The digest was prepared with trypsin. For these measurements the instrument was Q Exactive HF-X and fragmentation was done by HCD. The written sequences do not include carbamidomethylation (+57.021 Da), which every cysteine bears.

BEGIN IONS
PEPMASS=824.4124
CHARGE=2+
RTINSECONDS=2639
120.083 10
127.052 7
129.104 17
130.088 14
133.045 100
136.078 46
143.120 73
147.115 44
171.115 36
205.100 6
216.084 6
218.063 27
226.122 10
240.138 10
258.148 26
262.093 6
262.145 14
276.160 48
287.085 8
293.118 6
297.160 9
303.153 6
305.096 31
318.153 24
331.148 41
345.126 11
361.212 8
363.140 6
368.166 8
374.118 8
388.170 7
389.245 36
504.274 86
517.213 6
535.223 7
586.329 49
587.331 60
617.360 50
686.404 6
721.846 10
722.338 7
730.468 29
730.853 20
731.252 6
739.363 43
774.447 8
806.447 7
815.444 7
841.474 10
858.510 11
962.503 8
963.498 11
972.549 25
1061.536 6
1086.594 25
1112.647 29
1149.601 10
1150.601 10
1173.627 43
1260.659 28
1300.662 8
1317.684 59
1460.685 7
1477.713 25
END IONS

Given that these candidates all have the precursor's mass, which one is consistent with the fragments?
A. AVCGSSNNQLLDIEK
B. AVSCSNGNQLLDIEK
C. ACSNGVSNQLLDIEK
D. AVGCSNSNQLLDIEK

AVCGSSNNQLLDIEK, labeled A. Matches among the b and y ions: 16 for A, 11 for B, 7 for C and 13 for D.

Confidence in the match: 90%
Ion assignments:
y1	147.115
y2	276.160
y3	389.245
y4	504.274
y5	617.360
y7	858.510
y8	972.549
y9	1086.594
y10	1173.627
y11	1260.659
y12	1317.684
y13	1477.713
y13^2	739.363
b2	171.115
b3	331.148
b4	388.170
y1-H2O	129.104
y1-NH3	130.088
y2-H2O	258.148
y7-NH3	841.474
y12-NH3	1300.662
y13-NH3	1460.685
y13-NH3^2	730.853
a2	143.120
a3	303.153
CG internal	218.063
CGS-H2O internal	287.085
CGS internal	305.096
imm C(cam)	133.045